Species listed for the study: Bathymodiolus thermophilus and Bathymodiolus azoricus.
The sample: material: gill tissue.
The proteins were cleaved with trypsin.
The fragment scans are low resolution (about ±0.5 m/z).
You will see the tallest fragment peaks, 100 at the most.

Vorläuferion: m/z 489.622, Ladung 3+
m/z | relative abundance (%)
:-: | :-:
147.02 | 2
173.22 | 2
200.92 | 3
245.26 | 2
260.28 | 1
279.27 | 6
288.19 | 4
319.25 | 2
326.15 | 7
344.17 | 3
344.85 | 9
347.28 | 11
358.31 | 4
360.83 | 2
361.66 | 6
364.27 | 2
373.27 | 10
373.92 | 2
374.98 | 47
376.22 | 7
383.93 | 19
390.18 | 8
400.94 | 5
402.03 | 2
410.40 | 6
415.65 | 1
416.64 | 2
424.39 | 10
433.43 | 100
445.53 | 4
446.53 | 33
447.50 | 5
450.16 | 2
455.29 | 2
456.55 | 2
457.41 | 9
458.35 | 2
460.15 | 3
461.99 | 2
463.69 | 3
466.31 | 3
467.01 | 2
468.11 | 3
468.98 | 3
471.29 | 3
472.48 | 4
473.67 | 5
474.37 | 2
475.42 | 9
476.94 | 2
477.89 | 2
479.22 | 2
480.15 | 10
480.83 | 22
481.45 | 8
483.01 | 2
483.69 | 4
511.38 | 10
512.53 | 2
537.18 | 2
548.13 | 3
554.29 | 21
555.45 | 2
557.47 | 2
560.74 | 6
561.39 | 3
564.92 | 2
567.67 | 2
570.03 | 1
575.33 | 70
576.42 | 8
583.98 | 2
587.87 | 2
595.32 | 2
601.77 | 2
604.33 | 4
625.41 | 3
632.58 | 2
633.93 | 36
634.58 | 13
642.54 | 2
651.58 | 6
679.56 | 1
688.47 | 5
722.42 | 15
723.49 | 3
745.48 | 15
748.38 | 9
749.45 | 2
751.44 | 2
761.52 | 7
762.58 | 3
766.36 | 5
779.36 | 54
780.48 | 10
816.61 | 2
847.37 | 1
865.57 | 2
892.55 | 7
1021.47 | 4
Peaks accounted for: y3 at 347.28, y5 at 575.33, y6 at 688.47, y6^2 at 344.85, y7 at 745.48, y7^2 at 373.27, y8 at 816.61, y9^2 at 457.41, b5 at 554.29, b7 at 722.42, b8 at 779.36, b8^2 at 390.18, b9 at 892.55, b10 at 1021.47, b10^2 at 511.38, b12^2 at 604.33, b9^2 or y4 at 446.53, b5 13C at 555.45, y5 13C at 576.42, b7 13C at 723.49, b8 13C at 780.48
Interpretation: TPIEIPAGIEVSLK (confidence 0.99)
Mods: none
Calculated monoisotopic mass: 1465.8392 Da
Explained intensity: 39%
Precursor neutral mass: 1465.844 Da